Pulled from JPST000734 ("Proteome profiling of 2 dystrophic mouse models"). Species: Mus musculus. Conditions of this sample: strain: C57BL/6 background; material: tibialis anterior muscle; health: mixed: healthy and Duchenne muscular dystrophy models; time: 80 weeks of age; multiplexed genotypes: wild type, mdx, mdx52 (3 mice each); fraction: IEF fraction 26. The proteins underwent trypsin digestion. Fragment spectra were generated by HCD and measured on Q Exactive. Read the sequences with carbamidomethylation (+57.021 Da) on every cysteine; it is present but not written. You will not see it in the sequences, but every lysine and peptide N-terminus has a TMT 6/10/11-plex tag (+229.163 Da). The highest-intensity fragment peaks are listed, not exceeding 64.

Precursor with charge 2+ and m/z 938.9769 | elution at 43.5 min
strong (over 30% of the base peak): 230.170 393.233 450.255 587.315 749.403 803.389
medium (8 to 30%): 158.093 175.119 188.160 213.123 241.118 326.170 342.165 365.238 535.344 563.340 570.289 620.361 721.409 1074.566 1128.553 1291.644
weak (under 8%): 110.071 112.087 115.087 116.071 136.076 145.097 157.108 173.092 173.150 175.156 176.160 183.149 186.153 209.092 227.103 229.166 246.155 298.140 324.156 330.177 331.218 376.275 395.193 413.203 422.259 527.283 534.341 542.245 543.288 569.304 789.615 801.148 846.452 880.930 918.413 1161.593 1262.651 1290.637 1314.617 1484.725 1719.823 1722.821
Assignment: YGIGEPLDSEPE(me)TAR
ID confidence: probable, 85%
Elemental formula: C79[13C]4H130N19[15N]O29
Theoretical neutral mass: 1875.9417 Da
Error: -1.3 ppm
Explained intensity: 89%
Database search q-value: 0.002
From protein: Titin (Ttn, A2ASS6)
Residues: 18086-18100
Species: Mus musculus
Observed mass: 1875.939 Da
Stretches of unproven order: P11-T13
Ions assigned: 230.170 (cleaved tag); 587.315 (y(5)); 450.255 (b(2)); 803.389 (y(7)); 749.403 (b(5)); 393.233 (b(1)); 563.340 (b(3)); 535.344 (a(3)); 365.238 (a(1)); 175.119 (y(1)); 620.361 (b(4)); 721.409 (a(5)); 1128.553 (y(10)); 241.118 (int. PE(me)); 213.123 (int. PE(me)-28); 1074.566 (b(8)); 570.289 (y(5)-17); 326.170 (int. PLD); 342.165 (int. PE(me)T); 158.093 (y(1)-17); 1291.644 (b(10) iso1); 1314.617 (y(12)); 246.155 (y(2)); 330.177 (y(3)-17); 324.156 (int. PE(me)T-18); 1484.725 (y(14)); 1290.637 (b(10)); 145.097 (int. TA-28); 173.092 (int. TA); 1161.593 (b(9)); 227.103 (int. EP); 112.087 (R-17 immonium); 422.259 (a(2)); 413.203 (int. PLDS); 1262.651 (a(10)); 157.108 (y(1)-18); 918.413 (y(8)); 846.452 (b(6)); 569.304 (y(5)-18); 136.076 (Y immonium); 542.245 (int. PLDSE); 209.092 (int. EP-18)